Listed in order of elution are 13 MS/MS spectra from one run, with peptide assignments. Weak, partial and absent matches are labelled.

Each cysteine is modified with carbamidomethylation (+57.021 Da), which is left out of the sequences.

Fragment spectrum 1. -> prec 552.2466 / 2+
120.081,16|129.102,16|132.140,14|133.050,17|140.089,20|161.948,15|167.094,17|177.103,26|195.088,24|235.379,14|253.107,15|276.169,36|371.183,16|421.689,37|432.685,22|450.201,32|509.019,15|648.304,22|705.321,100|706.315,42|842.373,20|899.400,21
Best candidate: GFGHGQDETR - 99%
Modifications: none; Calculated mass: 1102.4792 Da; Error: -0.5 ppm; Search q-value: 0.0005
Fragment assignments: 705.321: y6 | 421.689: y7++ | 276.169: y2 | 450.201: y8++ | 177.103: a2 | 195.088: internal GH | 648.304: y5 | 899.400: y8 | 842.373: y7 | 167.094: internal GH-CO | 120.081: immonium F

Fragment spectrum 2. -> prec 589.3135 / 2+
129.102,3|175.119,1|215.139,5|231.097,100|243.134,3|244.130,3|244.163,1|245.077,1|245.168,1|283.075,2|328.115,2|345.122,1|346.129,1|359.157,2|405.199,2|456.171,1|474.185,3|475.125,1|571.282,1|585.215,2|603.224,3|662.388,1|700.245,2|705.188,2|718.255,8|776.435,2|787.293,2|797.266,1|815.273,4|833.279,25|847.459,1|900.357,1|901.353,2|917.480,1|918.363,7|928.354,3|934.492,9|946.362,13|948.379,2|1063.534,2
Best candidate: IESANTTTALR selected as M+1 - 90%
Modifications: none; Calculated mass: 1175.6146 Da; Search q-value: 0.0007
Fragment assignments: 934.492: y9 | 215.139: a2 | 243.134: b2 | 776.435: y7 | 1063.534: y10 | 662.388: y6 | 917.480: y9-NH3 | 175.119: y1 | 847.459: y8

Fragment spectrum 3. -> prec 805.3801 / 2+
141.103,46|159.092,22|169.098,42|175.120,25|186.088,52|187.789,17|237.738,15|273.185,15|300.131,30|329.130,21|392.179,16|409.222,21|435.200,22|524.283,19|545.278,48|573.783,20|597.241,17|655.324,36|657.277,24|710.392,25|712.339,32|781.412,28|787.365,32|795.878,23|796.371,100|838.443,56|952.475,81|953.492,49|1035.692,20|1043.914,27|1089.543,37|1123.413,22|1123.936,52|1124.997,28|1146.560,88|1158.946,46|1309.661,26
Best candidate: GQNYGHNGATTVSFR selected as M+1 - 99%
Modifications: none; Calculated mass: 1607.7441 Da; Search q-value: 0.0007
Fragment assignments: 796.371: precursor-NH3++ | 1146.560: y11 | 952.475: y9 | 838.443: y8 | 186.088: b2 | 545.278: y10++ | 1089.543: y10 | 655.324: y12++ | 712.339: y13++ | 300.131: b3 | 781.412: y7 | 175.120: y1 | 710.392: y6 | 657.277: b6 | 795.878: precursor-H2O++ | 409.222: y3 | 573.783: y11++

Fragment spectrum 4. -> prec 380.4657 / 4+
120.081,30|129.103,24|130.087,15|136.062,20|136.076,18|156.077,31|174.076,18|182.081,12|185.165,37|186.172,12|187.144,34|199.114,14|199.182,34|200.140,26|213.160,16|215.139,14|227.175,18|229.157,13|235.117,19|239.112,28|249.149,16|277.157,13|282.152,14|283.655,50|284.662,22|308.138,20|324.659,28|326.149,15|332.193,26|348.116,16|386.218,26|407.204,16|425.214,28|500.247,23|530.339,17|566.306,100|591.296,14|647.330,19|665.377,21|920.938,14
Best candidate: THSVTTIIVPHNAK selected as M+1 - 90%
Modifications: none; Calculated mass: 1516.8362 Da; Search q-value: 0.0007
Fragment assignments: 566.306: y5 | 283.655: y5++ | 425.214: b4 | 239.112: b2 | 200.140: y2-H2O | 332.193: y3 | 129.103: y1-H2O | 665.377: y6 | 308.138: b3-H2O | 407.204: b4-H2O | 130.087: y1-NH3 | 326.149: b3

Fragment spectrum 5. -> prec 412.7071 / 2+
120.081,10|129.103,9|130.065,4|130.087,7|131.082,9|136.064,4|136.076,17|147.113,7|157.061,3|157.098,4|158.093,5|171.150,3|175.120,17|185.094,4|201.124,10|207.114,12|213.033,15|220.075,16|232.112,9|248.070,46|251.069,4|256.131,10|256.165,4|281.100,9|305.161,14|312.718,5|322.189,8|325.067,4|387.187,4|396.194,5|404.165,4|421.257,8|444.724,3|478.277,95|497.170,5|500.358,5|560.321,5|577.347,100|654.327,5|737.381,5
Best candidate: SCVGVFR - 99%
Modifications: only the fixed ones; Calculated mass: 823.4011 Da; Error: -1.7 ppm; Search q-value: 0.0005
Fragment assignments: 577.347: y5 | 478.277: y4 | 248.070: b2 | 175.120: y1 | 220.075: a2 | 305.161: y2-NH3 | 120.081: immonium F | 129.103: internal VG-CO | 322.189: y2 | 421.257: y3 | 560.321: y5-NH3 | 158.093: y1-NH3 | 737.381: y6 | 157.098: internal VG | 256.165: internal VGV | 404.165: b4

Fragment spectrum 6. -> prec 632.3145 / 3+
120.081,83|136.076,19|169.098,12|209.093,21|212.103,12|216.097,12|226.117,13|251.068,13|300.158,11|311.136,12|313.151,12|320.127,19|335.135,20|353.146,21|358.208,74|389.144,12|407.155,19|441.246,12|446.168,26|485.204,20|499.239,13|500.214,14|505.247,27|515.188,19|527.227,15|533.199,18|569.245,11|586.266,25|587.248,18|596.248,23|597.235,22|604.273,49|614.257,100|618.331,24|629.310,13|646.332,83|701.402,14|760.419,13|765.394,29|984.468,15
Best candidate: FRDLNPNGSQFIM(ox)PGGK selected as M+1 - 85%
Modifications: oxidation on M13; Calculated mass: 1892.9203 Da; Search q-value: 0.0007
Fragment assignments: 120.081: immonium F | 646.332: b5 | 358.208: y4 | 765.394: y7 | 505.247: y5 | 618.331: y6 | 984.468: b9-NH3 | 701.402: y7-CH4SO | 629.310: b5-NH3 | 212.103: internal PGG | 441.246: y5-CH4SO

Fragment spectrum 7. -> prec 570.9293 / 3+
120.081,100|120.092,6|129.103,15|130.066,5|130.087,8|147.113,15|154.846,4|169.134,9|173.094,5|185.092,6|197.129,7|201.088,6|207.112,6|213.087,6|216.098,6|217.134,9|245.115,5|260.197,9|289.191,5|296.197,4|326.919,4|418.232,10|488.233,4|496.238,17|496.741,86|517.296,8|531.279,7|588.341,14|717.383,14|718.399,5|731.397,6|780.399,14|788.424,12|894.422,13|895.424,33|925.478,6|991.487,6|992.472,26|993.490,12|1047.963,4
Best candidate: WSNDQSGFAEAVEAAK selected as M+1 - 85%
Modifications: none; Calculated mass: 1708.7693 Da; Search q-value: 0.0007
Fragment assignments: 120.081: immonium F | 147.113: y1 | 129.103: y1-H2O | 717.383: y7 | 588.341: y6 | 788.424: y8 | 418.232: y4 | 517.296: y5 | 130.087: y1-NH3 | 531.279: y11-H2O++ | 289.191: y3

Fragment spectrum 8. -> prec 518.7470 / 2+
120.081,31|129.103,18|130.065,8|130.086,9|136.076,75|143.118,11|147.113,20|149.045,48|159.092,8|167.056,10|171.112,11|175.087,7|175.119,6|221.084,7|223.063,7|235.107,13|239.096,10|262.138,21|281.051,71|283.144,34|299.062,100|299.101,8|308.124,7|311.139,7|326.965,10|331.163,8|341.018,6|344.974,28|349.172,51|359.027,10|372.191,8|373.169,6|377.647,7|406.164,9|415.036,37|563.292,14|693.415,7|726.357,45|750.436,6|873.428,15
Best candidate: YFYTWTR - 70%
Fragment assignments: 136.076: immonium Y | 726.357: y5 | 283.144: a2 | 120.081: immonium F | 873.428: y6 | 563.292: y4 | 159.092: immonium W | 311.139: b2 | 175.119: y1

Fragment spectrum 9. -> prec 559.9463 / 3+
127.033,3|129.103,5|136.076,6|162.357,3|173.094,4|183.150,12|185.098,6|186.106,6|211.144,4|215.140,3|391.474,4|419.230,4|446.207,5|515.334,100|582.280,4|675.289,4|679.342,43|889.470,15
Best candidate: GDITACGIPIPYNASK selected as M+1 - 90%
Modifications: only the fixed ones; Calculated mass: 1675.8240 Da; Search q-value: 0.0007
Fragment assignments: 679.342: y6 | 889.470: y8 | 136.076: immonium Y | 446.207: internal ITAC | 129.103: y1-H2O | 675.289: b7 | 582.280: y5 | 419.230: y4

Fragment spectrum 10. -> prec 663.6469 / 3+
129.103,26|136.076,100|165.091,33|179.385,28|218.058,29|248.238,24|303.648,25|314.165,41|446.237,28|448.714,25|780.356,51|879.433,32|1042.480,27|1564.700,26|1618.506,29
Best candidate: GCIGIQPGYYVCVGTESK selected as M+1 - 60%
Fragment assignments: 136.076: immonium Y | 780.356: y7 | 879.433: y8 | 218.058: b2 | 1042.480: y9 | 129.103: y1-H2O

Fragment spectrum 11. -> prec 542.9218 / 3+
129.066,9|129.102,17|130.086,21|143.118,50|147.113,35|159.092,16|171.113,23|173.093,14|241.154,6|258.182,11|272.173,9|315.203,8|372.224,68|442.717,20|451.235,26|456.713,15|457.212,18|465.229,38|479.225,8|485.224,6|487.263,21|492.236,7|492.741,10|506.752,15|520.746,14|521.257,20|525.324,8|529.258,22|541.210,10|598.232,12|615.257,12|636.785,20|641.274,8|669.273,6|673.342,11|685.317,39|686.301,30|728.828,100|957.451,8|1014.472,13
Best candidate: AVSPSFEDVWSQPR + a sodium ion in place of a proton (+21.982 Da) (site open) - 40%
Fragment assignments: 728.828: y12++ | 143.118: a2 | 685.317: y11++ | 171.113: b2 | 487.263: y4 | 636.785: y10++ | 457.212: y11+++ | 159.092: immonium W | 673.342: y5 | 272.173: y2

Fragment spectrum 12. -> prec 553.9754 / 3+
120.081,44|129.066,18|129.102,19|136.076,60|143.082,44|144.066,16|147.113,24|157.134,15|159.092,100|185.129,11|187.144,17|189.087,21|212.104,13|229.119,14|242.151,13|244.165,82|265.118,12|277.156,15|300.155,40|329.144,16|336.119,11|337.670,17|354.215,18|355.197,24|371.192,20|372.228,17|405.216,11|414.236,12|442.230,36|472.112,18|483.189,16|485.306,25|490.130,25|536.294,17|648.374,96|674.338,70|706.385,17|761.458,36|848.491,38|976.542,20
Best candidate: AALDALQQSIYLQPK selected as M+1 - 99%
Modifications: none; Calculated mass: 1657.9039 Da; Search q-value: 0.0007
Fragment assignments: 648.374: y5 | 244.165: y2 | 136.076: immonium Y | 143.082: b2 | 300.155: internal ALD | 848.491: y7 | 442.230: b5 | 761.458: y6 | 485.306: y4 | 147.113: y1 | 355.197: y3-NH3 | 976.542: y8 | 371.192: b4 | 129.102: y1-H2O | 354.215: y3-H2O | 372.228: y3 | 277.156: internal IY | 157.134: internal AL-CO | 229.119: internal LD | 242.151: internal LQ | 414.236: a5 | 185.129: internal AL | 405.216: internal YLQ

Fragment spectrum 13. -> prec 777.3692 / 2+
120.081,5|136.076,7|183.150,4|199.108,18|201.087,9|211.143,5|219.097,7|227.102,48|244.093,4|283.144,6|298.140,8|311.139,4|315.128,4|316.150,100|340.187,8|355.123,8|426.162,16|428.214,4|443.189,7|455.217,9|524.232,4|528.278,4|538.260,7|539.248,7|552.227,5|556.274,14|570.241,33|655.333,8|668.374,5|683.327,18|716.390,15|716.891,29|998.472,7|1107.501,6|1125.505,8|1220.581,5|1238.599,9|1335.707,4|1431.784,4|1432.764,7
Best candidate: QAN(deam)GALPLEDDLPEA - 90%
Modifications: deamidation on N3; Calculated mass: 1552.7257 Da; Error: -1.2 ppm
Fragment assignments: 316.150: y3 | 227.102: internal PE | 570.241: internal PLEDD | 683.327: internal PLEDDL | 199.108: internal PE-CO | 426.162: b5-NH3 | 556.274: b6 | 201.087: y2-H2O | 1238.599: b12 | 455.217: internal PLED | 298.140: y3-H2O | 340.187: internal PLE | 355.123: b4-NH3 | 1125.505: b11 | 998.472: y9 | 539.248: b6-NH3 | 538.260: b6-H2O | 219.097: y2 | 443.189: b5 | 1107.501: b11-H2O | 1220.581: b12-H2O | 211.143: internal LP | 315.128: b3 | 528.278: a6 | 183.150: internal LP-CO | 244.093: internal AN(deam)G

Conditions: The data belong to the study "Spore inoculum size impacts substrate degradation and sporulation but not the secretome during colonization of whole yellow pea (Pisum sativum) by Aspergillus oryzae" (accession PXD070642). The study covers Lathyrus oleraceus and Aspergillus oryzae RIB40. Aqueous extracts of colonized peas; SDC lysis, TCEP/CAA reduction-alkylation, Lys-C/trypsin digestion, C18 cleanup; nanoLC C18 85 min gradient, Orbitrap Exploris 480 DDA HCD, technical triplicates. Sample details: material: aqueous extract of colonized pea; time: 7 days; medium: whole yellow pea (solid-state fermentation). Digestion was done with trypsin. The instrument was Orbitrap Exploris 480.